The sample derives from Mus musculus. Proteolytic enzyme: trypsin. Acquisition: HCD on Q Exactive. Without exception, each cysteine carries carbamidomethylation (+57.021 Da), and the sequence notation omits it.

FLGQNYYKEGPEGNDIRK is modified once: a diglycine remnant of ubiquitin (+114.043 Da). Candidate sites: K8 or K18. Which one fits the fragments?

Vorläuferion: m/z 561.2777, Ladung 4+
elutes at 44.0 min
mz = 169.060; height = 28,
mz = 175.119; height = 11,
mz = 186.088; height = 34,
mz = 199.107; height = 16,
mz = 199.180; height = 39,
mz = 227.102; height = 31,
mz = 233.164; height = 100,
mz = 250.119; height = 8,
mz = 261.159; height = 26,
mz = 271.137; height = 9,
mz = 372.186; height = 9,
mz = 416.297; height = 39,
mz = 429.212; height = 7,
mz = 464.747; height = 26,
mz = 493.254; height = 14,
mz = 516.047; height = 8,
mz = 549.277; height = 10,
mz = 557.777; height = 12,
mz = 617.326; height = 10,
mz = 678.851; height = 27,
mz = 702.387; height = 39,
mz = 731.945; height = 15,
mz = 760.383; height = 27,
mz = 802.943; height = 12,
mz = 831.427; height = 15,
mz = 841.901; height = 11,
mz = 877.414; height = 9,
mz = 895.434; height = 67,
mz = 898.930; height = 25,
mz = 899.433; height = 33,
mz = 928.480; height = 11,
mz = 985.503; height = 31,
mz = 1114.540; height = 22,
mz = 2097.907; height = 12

The modification must be on K8, not on K18, to fit y3 at 416.297, y6 at 702.387 and y9 at 985.503. The answer is K8, corresponding to FLGQNYYK[+114.0429]EGPEGNDIRK.

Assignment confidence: 0.99
Peak annotations: a2 at 233.16 | y6 at 702.39 | y3 at 416.30 | int GQ at 186.09 | y14^2 isotope at 899.43 | int PE at 227.10 | y9 at 985.50 | y11^2 at 678.85 | y12^2 at 760.38 | y8^2 at 464.75 | b2 at 261.16 | y14^2 at 898.93 | y10 at 1114.54 | int PE-CO at 199.11 | y7 at 831.43 | y9^2 at 493.25 | y10^2 at 557.78 | y13^2 at 841.90 | y8 at 928.48 | y10^3 at 372.19 | b4-NH3 at 429.21